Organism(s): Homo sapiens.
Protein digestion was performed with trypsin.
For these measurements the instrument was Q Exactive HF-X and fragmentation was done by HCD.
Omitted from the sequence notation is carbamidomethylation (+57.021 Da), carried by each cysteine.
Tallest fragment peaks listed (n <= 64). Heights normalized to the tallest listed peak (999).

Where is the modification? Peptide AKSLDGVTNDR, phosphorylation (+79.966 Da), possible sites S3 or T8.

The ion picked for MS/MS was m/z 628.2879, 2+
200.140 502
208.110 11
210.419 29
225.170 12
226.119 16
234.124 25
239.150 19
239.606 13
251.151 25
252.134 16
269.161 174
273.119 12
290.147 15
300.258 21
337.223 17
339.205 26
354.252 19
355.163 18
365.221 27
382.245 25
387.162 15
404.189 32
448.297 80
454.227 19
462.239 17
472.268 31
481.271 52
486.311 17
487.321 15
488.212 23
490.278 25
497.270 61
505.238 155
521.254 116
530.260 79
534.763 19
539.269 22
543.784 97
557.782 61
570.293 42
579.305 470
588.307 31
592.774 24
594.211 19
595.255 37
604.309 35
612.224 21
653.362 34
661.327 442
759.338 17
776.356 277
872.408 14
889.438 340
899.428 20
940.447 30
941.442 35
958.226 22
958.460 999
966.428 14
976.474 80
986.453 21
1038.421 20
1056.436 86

y6 at 661.327, y7 at 776.356 and y8 at 889.438 can be matched with the modification on S3, but not with it on T8. Result: site S3, AKS(ph)LDGVTNDR.

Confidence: 0.99
Peak labels:
mz,ion
290.147,y2
404.189,y3
505.238,y4
604.309,y5
661.327,y6
776.356,y7
889.438,y8
1056.436,y9
592.774,y10^2
200.140,b2
595.255,b5
966.428,b9
273.119,y2-17
387.162,y3-17
488.212,y4-17
872.408,y8-17
958.460,y9-98
1038.421,y9-18
543.784,y10-98^2
269.161,b3-98
382.245,b4-98
497.270,b5-98
653.362,b7-98
579.305,parent-98^2